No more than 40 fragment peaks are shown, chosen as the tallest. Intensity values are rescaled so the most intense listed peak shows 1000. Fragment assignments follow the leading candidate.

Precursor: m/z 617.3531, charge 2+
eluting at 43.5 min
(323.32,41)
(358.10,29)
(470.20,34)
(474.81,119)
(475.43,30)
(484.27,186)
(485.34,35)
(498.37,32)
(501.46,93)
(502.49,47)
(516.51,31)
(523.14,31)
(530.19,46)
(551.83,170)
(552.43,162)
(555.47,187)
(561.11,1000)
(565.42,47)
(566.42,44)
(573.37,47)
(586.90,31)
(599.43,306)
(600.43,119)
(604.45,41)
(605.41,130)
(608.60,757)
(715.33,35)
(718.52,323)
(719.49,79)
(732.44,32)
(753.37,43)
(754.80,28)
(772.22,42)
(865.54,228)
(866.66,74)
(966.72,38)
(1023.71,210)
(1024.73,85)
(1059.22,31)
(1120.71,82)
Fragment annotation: y5+ 555.47, y6+ 718.52, y7+ 865.54, y8+ 966.72, y9+ 1023.71, y10+ 1120.71, y10++ 561.11, b5+ 516.51, y8-H2O++ 474.81, y10-H2O++ 551.83, b5-H2O+ 498.37, b7-H2O+ 732.44, y4+ or y8++ 484.27, prec-H2O++ 608.60, y6+ iso1 719.49, y7+ iso1 866.66, y9+ iso1 1024.73
What it could be:
1. IPGTFYAPVLR (confident, 99%)
PTMs: none
Chemical formula: C60H92N14O14
Precursor mass error: -0.1 ppm
Intensity explained: 71%
Precursor neutral mass: 1232.692 Da
Order not shown by the fragments: A7-R11

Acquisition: Origin (species): Verticillium longisporum. Experimental condition: strain: Vl43; material: culture supernatant (exoproteome); medium: simulated xylem medium; time: 4 days in test medium after 4 days pre-culture. The protease used was trypsin. Tandem mass spectra were obtained on LTQ Orbitrap Velos by means of CID fragmentation. Fragment tolerance: 0.5 m/z.